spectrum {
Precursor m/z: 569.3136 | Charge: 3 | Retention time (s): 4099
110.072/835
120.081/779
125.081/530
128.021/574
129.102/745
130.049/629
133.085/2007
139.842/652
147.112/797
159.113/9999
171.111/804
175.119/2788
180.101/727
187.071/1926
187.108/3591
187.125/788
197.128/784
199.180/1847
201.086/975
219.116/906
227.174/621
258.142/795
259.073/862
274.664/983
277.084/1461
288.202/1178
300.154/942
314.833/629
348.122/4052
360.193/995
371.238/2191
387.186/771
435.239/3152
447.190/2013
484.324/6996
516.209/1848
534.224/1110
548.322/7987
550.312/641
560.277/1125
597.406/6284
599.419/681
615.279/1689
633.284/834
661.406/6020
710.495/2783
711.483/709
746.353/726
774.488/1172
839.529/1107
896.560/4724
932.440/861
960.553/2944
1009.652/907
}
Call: SVAEM[Oxidation]VLGELLLM[Oxidation]LR (near certain)
Formula: C74H132N18O23S2; Explained intensity: 85%; Backbone bonds with an ion: 12 of 14; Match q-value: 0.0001
Labelled peaks: {"159.113": "a2", "171.111": "int(VA)", "175.119": "y1", "187.071": "int(GE)", "187.108": "b2", "199.180": "int(LL-CO)", "201.086": "int(AE)", "227.174": "int(LL)", "258.142": "b3", "259.073": "int(EM[Oxidation]-H2O)", "274.664": "y4²⁺", "277.084": "int(EM[Oxidation])", "288.202": "y2", "300.154": "int(VAE)", "348.122": "int(AEM[Oxidation])", "360.193": "int(M[Oxidation]VL)", "371.238": "y3-CH4SO", "387.186": "b4", "435.239": "y3", "447.190": "int(VAEM[Oxidation])", "484.324": "y4-CH4SO", "516.209": "b5-H2O", "534.224": "b5", "548.322": "y4", "597.406": "y5-CH4SO", "615.279": "b6-H2O", "633.284": "b6", "661.406": "y5", "710.495": "y6-CH4SO", "774.488": "y6", "839.529": "y7-CH4SO", "896.560": "y8-CH4SO", "932.440": "b9", "960.553": "y8"}

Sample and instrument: Proteins were cut into peptides with trypsin. How were the spectra acquired? On Q Exactive, using HCD.